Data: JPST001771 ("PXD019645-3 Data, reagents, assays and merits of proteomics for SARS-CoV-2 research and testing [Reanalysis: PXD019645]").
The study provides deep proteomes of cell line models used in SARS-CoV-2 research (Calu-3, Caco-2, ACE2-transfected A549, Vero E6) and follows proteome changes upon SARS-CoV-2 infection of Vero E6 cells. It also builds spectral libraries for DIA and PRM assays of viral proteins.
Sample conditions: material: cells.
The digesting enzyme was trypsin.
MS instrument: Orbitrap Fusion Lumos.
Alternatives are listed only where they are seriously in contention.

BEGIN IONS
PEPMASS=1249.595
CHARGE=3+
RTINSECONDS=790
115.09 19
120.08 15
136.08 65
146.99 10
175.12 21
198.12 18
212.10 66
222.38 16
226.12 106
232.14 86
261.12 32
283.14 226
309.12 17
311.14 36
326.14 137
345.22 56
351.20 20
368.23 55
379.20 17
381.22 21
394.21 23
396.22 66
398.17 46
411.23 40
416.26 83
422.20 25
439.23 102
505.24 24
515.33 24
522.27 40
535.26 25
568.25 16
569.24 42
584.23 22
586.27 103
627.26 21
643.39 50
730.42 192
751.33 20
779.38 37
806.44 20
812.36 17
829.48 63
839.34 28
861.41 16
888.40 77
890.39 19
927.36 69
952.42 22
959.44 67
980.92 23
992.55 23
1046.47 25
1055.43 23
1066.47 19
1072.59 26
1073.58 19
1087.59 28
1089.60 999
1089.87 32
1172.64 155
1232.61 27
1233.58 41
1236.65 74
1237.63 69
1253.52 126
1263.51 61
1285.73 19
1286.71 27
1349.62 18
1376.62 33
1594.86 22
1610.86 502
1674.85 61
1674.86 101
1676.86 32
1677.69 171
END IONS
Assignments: y(10) = 1089.60 | y(15)-CH4SO = 1610.86 | a(2) = 283.14 | y(7) = 730.42 | b(16) = 1677.69 | y(11)-CH4SO = 1172.64 | int. PNN = 326.14 | int. PQ = 226.12 | int. PNNLM[+15.9949] = 586.27 | int. IPNN = 439.23 | y(15) = 1674.86 | y(2) = 232.14 | y(4) = 416.26 | b(8) = 888.40 | y(11) = 1236.65 | b(9) = 959.44 | int. PQGI = 396.22 | int. NP = 212.10 | imm(Y) = 136.08 | y(8) = 829.48 | b(12) = 1263.51 | y(3) = 345.22 | y(6) = 643.39 | int. DPQG = 398.17 | b(2) = 311.14 | b(13) = 1376.62 | int. PY = 261.12 | b(16)++ = 839.34 | y(10)-NH3 = 1072.59 | b(10) = 1046.47 | int. PTGAHA = 535.26 | y(5) = 515.33 | y(9) = 992.55 | y(1) = 175.12 | b(7) = 751.33 | y(12)-CH4SO = 1285.73 | int. PQ-CO = 198.12 | imm(F) = 120.08
Possible peptides:
#1 YFNPTGAHASGC[+57.0215]IGEDPQGIPNNLM[+15.9949]PYVSQVAIGR 99%
Mods: carbamidomethylation on C12 and oxidation on M25; Explained intensity: 77%; Backbone bonds with an ion: 20 of 34; Order not shown by the fragments: Y1-F2, N3-A7, G11-C12, G14-D16, P17-I20, P21-L24